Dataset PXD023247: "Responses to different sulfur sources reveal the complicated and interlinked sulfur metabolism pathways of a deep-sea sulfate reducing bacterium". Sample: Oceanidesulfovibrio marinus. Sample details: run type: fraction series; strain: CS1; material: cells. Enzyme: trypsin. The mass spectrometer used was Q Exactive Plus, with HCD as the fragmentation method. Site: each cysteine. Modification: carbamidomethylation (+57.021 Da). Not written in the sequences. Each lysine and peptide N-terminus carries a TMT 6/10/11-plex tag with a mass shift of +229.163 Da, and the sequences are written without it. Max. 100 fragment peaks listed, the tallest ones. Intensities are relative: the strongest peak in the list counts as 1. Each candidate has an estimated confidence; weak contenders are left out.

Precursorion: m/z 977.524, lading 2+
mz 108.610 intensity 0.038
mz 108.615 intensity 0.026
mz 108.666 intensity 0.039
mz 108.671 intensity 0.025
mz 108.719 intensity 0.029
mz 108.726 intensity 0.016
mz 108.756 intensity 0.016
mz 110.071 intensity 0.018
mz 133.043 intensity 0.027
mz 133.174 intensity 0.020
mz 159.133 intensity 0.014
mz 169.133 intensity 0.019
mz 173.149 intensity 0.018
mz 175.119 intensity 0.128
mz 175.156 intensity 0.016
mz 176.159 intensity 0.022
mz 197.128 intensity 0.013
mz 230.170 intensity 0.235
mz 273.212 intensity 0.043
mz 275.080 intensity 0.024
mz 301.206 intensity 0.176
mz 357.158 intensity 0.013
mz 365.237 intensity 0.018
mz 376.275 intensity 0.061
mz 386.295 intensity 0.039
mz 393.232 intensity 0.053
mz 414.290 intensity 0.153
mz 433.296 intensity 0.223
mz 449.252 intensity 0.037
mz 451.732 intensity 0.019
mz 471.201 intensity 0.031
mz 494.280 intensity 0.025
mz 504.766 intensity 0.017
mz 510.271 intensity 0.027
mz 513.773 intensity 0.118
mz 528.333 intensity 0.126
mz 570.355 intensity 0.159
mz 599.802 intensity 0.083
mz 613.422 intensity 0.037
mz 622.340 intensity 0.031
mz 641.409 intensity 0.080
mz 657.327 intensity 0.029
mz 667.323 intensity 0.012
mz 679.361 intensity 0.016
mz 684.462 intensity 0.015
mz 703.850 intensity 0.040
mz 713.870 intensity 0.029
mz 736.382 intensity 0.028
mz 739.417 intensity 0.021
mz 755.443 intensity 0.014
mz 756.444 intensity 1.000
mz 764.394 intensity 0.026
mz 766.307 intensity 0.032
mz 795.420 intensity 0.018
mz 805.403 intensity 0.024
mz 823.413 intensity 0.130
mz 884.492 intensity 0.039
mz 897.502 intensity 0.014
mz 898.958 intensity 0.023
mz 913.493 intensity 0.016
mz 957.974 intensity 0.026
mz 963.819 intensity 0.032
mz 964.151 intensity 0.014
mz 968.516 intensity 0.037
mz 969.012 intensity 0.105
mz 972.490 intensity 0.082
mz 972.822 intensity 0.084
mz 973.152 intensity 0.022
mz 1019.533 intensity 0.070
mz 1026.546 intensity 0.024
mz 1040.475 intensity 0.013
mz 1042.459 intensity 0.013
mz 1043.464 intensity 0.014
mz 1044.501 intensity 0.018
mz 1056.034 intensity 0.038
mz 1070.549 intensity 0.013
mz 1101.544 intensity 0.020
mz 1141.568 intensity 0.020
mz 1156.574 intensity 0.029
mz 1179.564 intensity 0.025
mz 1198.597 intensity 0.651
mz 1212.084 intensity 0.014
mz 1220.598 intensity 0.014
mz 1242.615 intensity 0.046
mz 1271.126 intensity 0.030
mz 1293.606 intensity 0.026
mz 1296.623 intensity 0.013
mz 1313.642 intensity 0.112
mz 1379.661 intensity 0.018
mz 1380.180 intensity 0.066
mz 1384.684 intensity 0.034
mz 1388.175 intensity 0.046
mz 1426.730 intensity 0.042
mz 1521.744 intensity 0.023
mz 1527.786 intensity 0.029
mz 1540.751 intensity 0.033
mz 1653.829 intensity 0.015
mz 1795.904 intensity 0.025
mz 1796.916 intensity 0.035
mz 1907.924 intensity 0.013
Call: AINLDPGCGWAHGK (99%)
Calculated monoisotopic mass: 1953.0296 Da | Share of listed intensity explained: 60% | Bond coverage: 10 of 13 | Observed mass: 1953.033 Da | Residues the ladder does not order: L4-D5, G7-C8, G9-W10
Identified fragments:
110.071: imm(H)
133.043: imm(C(cam))
230.170: cleaved tag
273.212: a1
275.080: int. GCG
301.206: b1
376.275: y1
386.295: a2
414.290: b2
433.296: y2
528.333: b3
570.355: y3
599.802: y9(2+)
739.417: b5-NH3
756.444: b5
884.492: y6
968.516: p-H2O(2+)
969.012: p-NH3(2+)
1070.549: b8
1101.544: y8
1198.597: y9
1296.623: b10-NH3
1313.642: b10
1384.684: b11
1521.744: b12
1540.751: y12
1653.829: y13
Likely interfering peptide: YTQGGSPVCNLTLATDESYKDR, 3+, precursor 978.50. Ions: y1 175.119, b2 494.280, b3 622.340, b4 679.361, b5 736.382, b6 823.413, y5 897.502, b8 1019.533, y6 1026.546, y7 1141.568, b9 1179.564, y8 1242.615, b10 1293.606, y10 1426.730, y11 1527.786, b16 1907.924